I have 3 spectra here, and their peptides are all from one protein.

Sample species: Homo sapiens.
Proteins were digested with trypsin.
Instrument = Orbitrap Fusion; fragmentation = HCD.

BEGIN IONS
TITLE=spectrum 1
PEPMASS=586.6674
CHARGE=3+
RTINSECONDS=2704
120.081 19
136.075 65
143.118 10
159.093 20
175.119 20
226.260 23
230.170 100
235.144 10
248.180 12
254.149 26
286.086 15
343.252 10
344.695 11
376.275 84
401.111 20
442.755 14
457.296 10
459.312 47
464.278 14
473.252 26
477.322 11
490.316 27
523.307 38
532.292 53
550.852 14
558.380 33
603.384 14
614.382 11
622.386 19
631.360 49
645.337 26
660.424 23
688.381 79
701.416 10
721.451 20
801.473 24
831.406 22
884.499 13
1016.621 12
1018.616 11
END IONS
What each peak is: immonium Y at 136.075; whole tag at 230.170; y1 at 376.275; y2-64 at 459.312; y2 at 523.307; b4 at 532.292; y3-64 at 558.380; b5 at 631.360; b6 at 688.381; b8-18 at 884.499
Call: [+229.1629]-GSSAVGLTAYVM[+15.9949]K[+229.1629]
How sure: near certain
Runners-up: nothing close

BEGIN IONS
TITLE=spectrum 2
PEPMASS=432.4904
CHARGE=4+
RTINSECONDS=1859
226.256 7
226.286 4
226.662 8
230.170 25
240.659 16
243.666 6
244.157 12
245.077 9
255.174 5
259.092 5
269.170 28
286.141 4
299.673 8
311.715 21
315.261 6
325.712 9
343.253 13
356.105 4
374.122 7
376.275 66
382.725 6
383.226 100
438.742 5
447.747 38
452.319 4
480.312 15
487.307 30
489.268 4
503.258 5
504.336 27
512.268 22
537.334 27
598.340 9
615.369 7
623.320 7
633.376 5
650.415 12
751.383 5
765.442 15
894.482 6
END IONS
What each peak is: whole tag at 230.170; b2^2+ at 240.659; y2-17^2+ at 244.157; int(DE) at 245.077; int(EE) at 259.092; b3^2+ at 269.170; int(GLD) at 286.141; a1 at 315.261; b4^2+ at 325.712; b1 at 343.253; y1 at 376.275; b5^2+ at 383.226; b6-18^2+ at 438.742; b6^2+ at 447.747; a2 at 452.319; b2 at 480.312; y2-17 at 487.307; b7-18^2+ at 503.258; y2 at 504.336; b7^2+ at 512.268; b3 at 537.334; y3-18 at 615.369; y3 at 633.376; b4 at 650.415; b5 at 765.442; b6 at 894.482
Call: [+229.1629]-LHGLDEEAEQK[+229.1629]
How sure: near certain
Runners-up: nothing close

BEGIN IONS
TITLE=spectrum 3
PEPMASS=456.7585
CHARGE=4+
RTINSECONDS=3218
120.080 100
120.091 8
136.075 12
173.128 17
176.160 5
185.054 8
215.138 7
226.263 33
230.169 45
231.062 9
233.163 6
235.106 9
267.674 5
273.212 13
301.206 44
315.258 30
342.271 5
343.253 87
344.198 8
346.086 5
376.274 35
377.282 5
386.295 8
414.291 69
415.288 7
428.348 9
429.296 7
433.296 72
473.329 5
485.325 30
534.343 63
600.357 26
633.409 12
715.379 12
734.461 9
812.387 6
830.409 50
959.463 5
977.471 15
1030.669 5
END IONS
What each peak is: immonium F at 120.080; int(LT) at 215.138; whole tag at 230.169; int(DD) at 231.062; y3^2+ at 267.674; a1 at 273.212; b1 at 301.206; int(DDD) at 346.086; y1 at 376.274; a2 at 386.295; b2 at 414.291; y2-18 at 415.288; y2 at 433.296; b3 at 485.325; y3 at 534.343; b4 at 600.357; y4 at 633.409; b5 at 715.379; y5 at 734.461; b6-18 at 812.387; b6 at 830.409; b7-18 at 959.463; b7 at 977.471
Call: [+229.1629]-ALADDDFLTVTGK[+229.1629]
How sure: near certain
Runners-up: nothing close

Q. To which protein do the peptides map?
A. DNA replication licensing factor MCM4 (MCM4, P33991).

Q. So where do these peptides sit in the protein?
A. LHGLDEEAEQK (429-439), GSSAVGLTAYVMK (537-549), ALADDDFLTVTGK (846-858).

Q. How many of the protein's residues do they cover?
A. Coverage by residue: 37 of 863 (4%).